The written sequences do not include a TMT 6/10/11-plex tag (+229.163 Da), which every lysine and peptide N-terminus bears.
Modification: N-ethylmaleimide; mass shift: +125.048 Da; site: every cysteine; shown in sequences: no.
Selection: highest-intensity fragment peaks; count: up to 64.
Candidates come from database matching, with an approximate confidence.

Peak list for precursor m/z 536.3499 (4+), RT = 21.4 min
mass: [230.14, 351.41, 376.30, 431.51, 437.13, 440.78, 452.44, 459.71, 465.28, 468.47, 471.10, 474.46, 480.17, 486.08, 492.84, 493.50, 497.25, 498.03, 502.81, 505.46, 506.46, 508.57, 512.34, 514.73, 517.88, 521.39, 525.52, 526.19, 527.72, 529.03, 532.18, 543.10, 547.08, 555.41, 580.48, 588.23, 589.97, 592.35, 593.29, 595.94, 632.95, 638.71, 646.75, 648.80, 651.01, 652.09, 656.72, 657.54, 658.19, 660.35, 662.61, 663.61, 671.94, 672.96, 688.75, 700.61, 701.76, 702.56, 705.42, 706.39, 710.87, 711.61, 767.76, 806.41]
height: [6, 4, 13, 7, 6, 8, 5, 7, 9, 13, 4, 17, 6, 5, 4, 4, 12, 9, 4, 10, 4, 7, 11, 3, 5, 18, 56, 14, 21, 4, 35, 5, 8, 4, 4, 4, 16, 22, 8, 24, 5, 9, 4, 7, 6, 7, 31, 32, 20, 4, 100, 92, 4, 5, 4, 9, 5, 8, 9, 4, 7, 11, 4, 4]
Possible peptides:
  KRLNRPLTLSEK (very high, 99%)
Molecular formula: C87[13C]12H175N24[15N]3O24
Intensity explained: 16%
Bond coverage: 6 of 11
Source protein: Aconitate hydratase, mitochondrial (Aco2, Q99KI0)
Organism: Mus musculus
Measured neutral mass: 2141.370 Da
Stretches of unproven order: K1-R2, L3-L7
Marked peaks: 376.30 [y1 +K]; 505.46 [y2 +E]; 592.35 [y3 +S]; 705.42 [y4 +L]; 806.41 [y5 +T]; 700.61 [y10(2+)]; 589.97 [b11(3+)]; 532.18 [p-18(4+)]; 506.46 [y2+i]; 593.29 [y3+i]; 706.39 [y4+i]

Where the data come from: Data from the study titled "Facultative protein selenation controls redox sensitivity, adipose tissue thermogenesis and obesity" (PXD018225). The sample was prepared from Mus musculus. The proteins had been digested by trypsin. Fragmentation was carried out by CID, with LTQ Orbitrap Velos as the instrument. Fragment tolerance: 0.5 m/z.